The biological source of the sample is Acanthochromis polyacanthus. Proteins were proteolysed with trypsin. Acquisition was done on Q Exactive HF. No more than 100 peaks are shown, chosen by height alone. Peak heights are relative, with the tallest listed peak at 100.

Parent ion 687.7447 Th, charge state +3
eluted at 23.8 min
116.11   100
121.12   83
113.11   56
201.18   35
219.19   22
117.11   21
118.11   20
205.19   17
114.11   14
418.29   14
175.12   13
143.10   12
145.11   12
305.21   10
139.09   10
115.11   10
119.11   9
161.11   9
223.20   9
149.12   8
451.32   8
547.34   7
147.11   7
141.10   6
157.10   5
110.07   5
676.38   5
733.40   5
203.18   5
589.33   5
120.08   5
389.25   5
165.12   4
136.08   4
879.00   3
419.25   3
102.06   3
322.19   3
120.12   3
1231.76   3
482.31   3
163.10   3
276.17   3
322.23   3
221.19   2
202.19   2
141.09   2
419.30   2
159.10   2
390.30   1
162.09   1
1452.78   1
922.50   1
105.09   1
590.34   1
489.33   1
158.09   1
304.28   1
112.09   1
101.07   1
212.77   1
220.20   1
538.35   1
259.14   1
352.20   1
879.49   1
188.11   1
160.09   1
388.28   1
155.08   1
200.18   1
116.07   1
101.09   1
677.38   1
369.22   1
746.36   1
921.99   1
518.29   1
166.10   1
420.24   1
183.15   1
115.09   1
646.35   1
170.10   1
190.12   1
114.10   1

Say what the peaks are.
116.11 reporter | 121.12 reporter | 113.11 reporter | 117.11 reporter | 118.11 reporter | 114.11 reporter | 418.29 b1 | 175.12 y1 | 115.11 reporter | 119.11 reporter | 547.34 b2 | 676.38 b3 | 733.40 b4 | 589.33 y5 | 389.25 y3 | 102.06 imm E | 120.12 reporter | 1231.76 y8 | 276.17 y2 | 390.30 a1 | 590.34 y5 M+1 | 158.09 y1-NH3 | 112.09 imm R-NH3 | 259.14 y2-NH3 | 677.38 b3 M+1 | 518.29 y4 | 114.10 reporter

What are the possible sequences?
[iTRAQ8plex]-LEEGPPLK[iTRAQ8plex]AELTR - confident

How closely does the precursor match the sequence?
The mass error is +1.5 ppm, as the calculated m/z is 687.7436.

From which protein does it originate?
Pyruvate dehydrogenase E1 component subunit alpha (A0A3Q1I135), residues 107 to 119; the same sequence is also encoded elsewhere (other genes: 2).

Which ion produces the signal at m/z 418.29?
The peak at m/z 418.29 comes from b1, that is, the first residue (L), charge 1+.